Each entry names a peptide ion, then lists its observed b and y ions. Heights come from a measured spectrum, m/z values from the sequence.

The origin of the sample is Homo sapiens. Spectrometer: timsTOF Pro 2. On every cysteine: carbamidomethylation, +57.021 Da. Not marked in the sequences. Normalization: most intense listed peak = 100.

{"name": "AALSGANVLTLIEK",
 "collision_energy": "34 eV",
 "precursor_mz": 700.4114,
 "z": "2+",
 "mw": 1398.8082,
 "peak_mz": [256.166, 276.155, 343.198, 389.239, 400.219, 471.256, 502.324, 585.299, 603.371, 684.367, 716.455, 797.452, 815.524, 898.499, 929.567, 1000.604, 1011.583, 1057.625, 1124.667, 1144.657, 1257.741, 1328.778],
 "height": [13, 16, 24, 36, 15, 26, 16, 21, 58, 33, 100, 12, 29, 20, 36, 28, 6, 51, 11, 78, 9, 12],
 "assignment": ["b3", "y2", "b4", "y3", "b5", "b6", "y4", "b7", "y5", "b8", "y6", "b9", "y7", "b10", "y8", "y9", "b11", "y10", "b12", "y11", "y12", "y13"]}

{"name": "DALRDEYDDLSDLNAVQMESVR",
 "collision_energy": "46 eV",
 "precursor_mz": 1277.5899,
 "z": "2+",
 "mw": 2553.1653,
 "peak_mz": [571.283, 978.416, 1093.443, 1146.594, 1206.527, 1461.737],
 "height": [81, 85, 100, 75, 58, 19],
 "assignment": ["b5", "b8", "b9", "y10", "b10", "y13"]}

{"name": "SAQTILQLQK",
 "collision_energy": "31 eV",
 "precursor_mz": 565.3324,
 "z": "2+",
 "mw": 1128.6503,
 "peak_mz": [275.171, 287.135, 388.183, 388.255, 501.267, 516.314, 629.398, 742.409, 742.482, 843.530, 855.493, 971.588, 983.552, 1042.625],
 "height": [40, 38, 26, 9, 100, 80, 72, 91, 91, 40, 55, 34, 38, 20],
 "assignment": ["y2", "b3", "b4", "y3", "b5", "y4", "y5", "b7", "y6", "y7", "b8", "y8", "b9", "y9"]}

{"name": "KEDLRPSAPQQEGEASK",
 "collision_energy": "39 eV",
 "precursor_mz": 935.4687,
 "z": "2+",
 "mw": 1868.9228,
 "peak_mz": [491.246, 826.442, 897.479, 973.458, 1228.580],
 "height": [69, 100, 96, 85, 36],
 "assignment": ["y5", "b7", "b8", "y9", "y12"]}

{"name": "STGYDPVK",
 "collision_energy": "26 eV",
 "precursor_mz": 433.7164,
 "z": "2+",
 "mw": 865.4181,
 "peak_mz": [246.108, 246.181, 343.234, 409.172, 458.261, 524.199, 621.251, 621.324, 678.346, 720.320, 779.393],
 "height": [17, 9, 31, 7, 8, 10, 3, 14, 100, 5, 19],
 "assignment": ["b3", "y2", "y3", "b4", "y4", "b5", "b6", "y5", "y6", "b7", "y7"]}

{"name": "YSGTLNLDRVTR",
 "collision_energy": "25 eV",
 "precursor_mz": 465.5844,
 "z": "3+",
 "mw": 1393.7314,
 "peak_mz": [375.235, 531.336, 544.315, 572.825, 616.341],
 "height": [26, 22, 24, 73, 100],
 "assignment": ["y3", "y4", "y9^2", "y10^2", "y11^2"]}

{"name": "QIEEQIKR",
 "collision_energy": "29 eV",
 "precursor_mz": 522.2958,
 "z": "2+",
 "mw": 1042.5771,
 "peak_mz": [303.214, 416.298, 500.235, 544.357, 673.399, 802.442, 869.473, 915.526],
 "height": [13, 62, 56, 100, 29, 94, 78, 52],
 "assignment": ["y2", "y3", "b4", "y4", "y5", "y6", "b7", "y7"]}

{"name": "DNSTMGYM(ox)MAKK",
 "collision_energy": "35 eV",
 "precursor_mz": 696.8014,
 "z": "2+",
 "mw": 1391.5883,
 "peak_mz": [230.077, 346.245, 418.157, 624.321, 769.282, 787.384, 844.406, 975.446, 1076.494, 1118.395, 1163.526, 1246.490],
 "height": [57, 64, 35, 7, 18, 37, 100, 31, 21, 34, 49, 23],
 "assignment": ["b2", "y3", "b4", "y5", "b7", "y6", "y7", "y8", "y9", "b10", "y10", "b11"]}

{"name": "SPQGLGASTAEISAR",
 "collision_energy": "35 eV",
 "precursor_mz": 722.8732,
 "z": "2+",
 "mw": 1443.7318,
 "peak_mz": [246.156, 313.151, 333.188, 370.172, 446.272, 483.256, 540.278, 575.315, 611.315, 646.352, 698.347, 747.400, 799.394, 834.432, 870.432, 905.469, 962.490, 999.474, 1075.574, 1112.558, 1132.596, 1260.654],
 "height": [54, 43, 74, 59, 40, 51, 22, 50, 72, 36, 50, 41, 29, 8, 18, 100, 67, 16, 18, 16, 27, 24],
 "assignment": ["y2", "b3", "y3", "b4", "y4", "b5", "b6", "y5", "b7", "y6", "b8", "y7", "b9", "y8", "b10", "y9", "y10", "b11", "y11", "b12", "y12", "y13"]}